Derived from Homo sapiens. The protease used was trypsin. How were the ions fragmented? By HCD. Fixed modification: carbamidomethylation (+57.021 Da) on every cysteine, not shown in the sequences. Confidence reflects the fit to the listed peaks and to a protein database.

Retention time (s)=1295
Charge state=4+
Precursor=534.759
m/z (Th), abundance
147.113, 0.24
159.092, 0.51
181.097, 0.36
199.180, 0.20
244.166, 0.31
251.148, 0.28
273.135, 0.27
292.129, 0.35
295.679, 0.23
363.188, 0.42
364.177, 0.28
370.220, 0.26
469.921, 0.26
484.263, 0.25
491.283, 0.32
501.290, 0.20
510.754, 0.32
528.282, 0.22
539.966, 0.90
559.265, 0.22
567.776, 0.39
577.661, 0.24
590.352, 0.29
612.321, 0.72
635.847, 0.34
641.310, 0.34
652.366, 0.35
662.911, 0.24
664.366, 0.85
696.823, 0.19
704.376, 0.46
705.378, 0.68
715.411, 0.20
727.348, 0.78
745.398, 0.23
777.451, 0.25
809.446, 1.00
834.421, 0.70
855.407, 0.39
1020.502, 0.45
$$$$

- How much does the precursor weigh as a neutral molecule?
  Applying (m/z − 1.00728) × 4 yields 2135.007 Da.

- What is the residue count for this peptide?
  It contains 19 residues.

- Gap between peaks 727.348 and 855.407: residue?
  The peaks are 128.059 apart, matching glutamine (Q) with residue mass 128.059.

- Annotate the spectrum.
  {"y1": 147.113, "y3": 363.188, "y4": 491.283, "y5": 590.352, "y5^2": 295.679, "y6": 705.378, "y7": 834.421, "y8": 1020.502, "y8^2": 510.754, "y9^2": 567.776, "y10^2": 641.310, "b4": 370.220, "b6": 484.263, "b7": 612.321, "b8": 727.348, "b8^2": 364.177, "b9": 855.407, "y9-NH3^2": 559.265, "y11-NH3^2": 696.823, "imm W": 159.092}

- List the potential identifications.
  1. GGVRGGQDQFNWEDVKTDK (99%)